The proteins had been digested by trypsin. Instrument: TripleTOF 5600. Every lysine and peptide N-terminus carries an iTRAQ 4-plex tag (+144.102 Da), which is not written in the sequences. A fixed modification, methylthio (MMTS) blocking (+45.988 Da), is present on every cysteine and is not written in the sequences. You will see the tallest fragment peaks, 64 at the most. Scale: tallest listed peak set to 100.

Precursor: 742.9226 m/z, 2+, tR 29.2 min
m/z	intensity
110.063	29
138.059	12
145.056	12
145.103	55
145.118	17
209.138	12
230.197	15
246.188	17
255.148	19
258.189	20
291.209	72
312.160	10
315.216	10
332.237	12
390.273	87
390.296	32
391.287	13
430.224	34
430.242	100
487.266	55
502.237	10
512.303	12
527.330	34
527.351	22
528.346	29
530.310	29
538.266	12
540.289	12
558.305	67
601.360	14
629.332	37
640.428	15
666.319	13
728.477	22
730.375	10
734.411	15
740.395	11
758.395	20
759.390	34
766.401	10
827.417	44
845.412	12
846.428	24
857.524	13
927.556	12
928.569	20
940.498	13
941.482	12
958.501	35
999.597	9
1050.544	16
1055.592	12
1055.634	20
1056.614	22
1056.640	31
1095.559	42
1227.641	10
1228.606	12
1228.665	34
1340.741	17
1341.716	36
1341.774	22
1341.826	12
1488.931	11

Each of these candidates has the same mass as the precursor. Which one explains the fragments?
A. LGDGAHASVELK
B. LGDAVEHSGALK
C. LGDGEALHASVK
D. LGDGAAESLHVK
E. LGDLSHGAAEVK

LGDGAAESLHVK, candidate D. Matched b and y ions per candidate: 9 for A, 5 for B, 7 for C, 15 for D and 6 for E.

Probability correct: 99%
Peak labels: a1 230.197 | b1 258.189 | b2 315.216 | b3 430.242 | b4 487.266 | y3 527.351 | a5 530.310 | b5-H2O 540.289 | b5 558.305 | b6 629.332 | y4 640.428 | parent-NH3^2 734.411 | b7 758.395 | b8-H2O 827.417 | b8 845.412 | y7 927.556 | b9-H2O 940.498 | b9 958.501 | y9 1055.592 | b10 1095.559 | y11 1227.641